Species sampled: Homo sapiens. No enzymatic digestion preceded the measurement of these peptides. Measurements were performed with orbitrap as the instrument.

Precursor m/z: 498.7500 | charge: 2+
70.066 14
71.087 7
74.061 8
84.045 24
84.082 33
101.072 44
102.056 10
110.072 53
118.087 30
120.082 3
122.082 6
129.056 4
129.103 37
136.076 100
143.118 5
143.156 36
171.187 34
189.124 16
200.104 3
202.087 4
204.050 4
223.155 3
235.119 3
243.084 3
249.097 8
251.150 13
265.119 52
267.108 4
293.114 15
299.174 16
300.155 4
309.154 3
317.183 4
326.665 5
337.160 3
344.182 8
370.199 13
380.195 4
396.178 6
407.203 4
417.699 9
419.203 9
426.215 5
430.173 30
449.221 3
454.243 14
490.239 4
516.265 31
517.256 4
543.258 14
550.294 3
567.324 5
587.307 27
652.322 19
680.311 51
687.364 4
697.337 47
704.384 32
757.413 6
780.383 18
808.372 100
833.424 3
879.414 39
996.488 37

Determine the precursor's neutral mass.
Result 995.485 Da; calc: (m/z − 1.00728) × 2.

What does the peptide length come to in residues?
8 residues long.

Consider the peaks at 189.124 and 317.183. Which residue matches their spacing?
For a gap of 128.059, the match is glutamine (Q), with residue mass 128.059.

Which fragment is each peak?
84.045: imm(E-H2O), 101.072: imm(Q), 102.056: imm(E), 110.072: imm(H), 118.087: y1, 136.076: imm(Y), 189.124: y2, 200.104: int. QA, 223.155: int. HI-CO, 249.097: int. EH-H2O, 251.150: int. HI, 265.119: a2, 267.108: int. EH, 293.114: b2, 299.174: y3-H2O, 300.155: y3-NH3, 317.183: y3, 337.160: int. HQA, 344.182: y6-NH3++, 380.195: int. EHI, 396.178: b6-NH3++, 430.173: b3, 454.243: y4, 490.239: precursor-NH3++, 517.256: int. EHIH, 543.258: b4, 550.294: y5-NH3, 567.324: y5, 652.322: a5, 680.311: b5, 687.364: y6-NH3, 704.384: y6, 780.383: a6, 808.372: b6, 833.424: y7, 879.414: b7, 996.488: precursor

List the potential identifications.
1. YEHIHQAV - near certain

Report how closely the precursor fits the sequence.
m/z calculated: 498.7485. Resulting error: +3.0 ppm.

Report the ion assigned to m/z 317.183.
At m/z 317.183: y3, corresponding to the last 3 residues (QAV), charge 1+.

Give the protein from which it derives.
Alpha-mannosidase 2x (MAN2A2, P49641), residues 848 to 855.